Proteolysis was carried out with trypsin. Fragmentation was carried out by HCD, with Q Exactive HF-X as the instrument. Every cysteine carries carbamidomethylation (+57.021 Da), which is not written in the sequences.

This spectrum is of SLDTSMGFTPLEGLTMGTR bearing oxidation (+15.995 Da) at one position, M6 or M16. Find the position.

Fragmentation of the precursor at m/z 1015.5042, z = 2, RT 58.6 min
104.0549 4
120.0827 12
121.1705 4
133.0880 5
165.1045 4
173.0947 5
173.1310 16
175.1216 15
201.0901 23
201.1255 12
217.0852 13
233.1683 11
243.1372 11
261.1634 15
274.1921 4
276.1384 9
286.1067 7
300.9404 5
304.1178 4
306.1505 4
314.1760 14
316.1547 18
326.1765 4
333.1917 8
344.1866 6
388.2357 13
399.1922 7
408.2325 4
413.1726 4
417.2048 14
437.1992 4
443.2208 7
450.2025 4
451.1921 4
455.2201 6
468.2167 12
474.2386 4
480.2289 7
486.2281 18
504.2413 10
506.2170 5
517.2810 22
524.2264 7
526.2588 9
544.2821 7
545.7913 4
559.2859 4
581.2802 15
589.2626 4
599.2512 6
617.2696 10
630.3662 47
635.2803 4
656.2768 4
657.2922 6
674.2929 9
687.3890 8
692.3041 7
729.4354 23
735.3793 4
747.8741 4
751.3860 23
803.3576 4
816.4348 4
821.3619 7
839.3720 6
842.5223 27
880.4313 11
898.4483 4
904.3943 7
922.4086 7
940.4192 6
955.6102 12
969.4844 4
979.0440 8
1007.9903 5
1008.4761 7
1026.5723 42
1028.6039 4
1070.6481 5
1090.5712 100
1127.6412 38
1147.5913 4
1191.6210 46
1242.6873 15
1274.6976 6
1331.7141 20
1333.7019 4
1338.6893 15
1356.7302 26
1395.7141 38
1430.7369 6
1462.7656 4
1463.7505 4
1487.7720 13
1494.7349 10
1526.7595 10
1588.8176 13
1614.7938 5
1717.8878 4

M16 carries the modification: SLDTSMGFTPLEGLTM(ox)GTR. Fits M16, not M6: y10 at 1090.5712, y11 at 1191.6210 and y13 at 1395.7141.

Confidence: very likely
Matched peaks:
- y10, 1090.5712
- y11, 1191.6210
- y10-CH4SO, 1026.5723
- y13, 1395.7141
- y7, 751.3860
- y13-CH4SO, 1331.7141
- b5-H2O, 486.2281
- b3, 316.1547
- a2, 173.1310
- y12, 1338.6893
- y1, 175.1216
- y5, 581.2802
- b4, 417.2048
- b2, 201.1255
- imm. F, 120.0827
- y8, 880.4313
- b6-H2O, 617.2696
- b5, 504.2413
- y14, 1526.7595
- b7-H2O, 674.2929
- y3, 333.1917
- y7-CH4SO, 687.3890
- b4-H2O, 399.1922
- b8-H2O, 821.3619
- internal DTS-H2O, 286.1067
- b7, 692.3041
- y4, 480.2289
- b9-H2O, 922.4086
- y12-CH4SO, 1274.6976
- b9, 940.4192
- b8, 839.3720
- y14-CH4SO, 1462.7656
- y10²⁺, 545.7913
- internal GFT, 306.1505
- y8-CH4SO, 816.4348
- imm. M, 104.0549
- b6, 635.2803
- internal DTS, 304.1178
Probably mixed in: AEIETMNDGDILVLENVR (2+, m/z 1016.02): b2 201.0901, y2 274.1921, b3 314.1760, y3 388.2357, b4 443.2208, y4 517.2810, y5 630.3662, y6 729.4354, y7 842.5223, y8 955.6102, y11 1242.6873, y12 1356.7302, y13 1487.7720, y14 1588.8176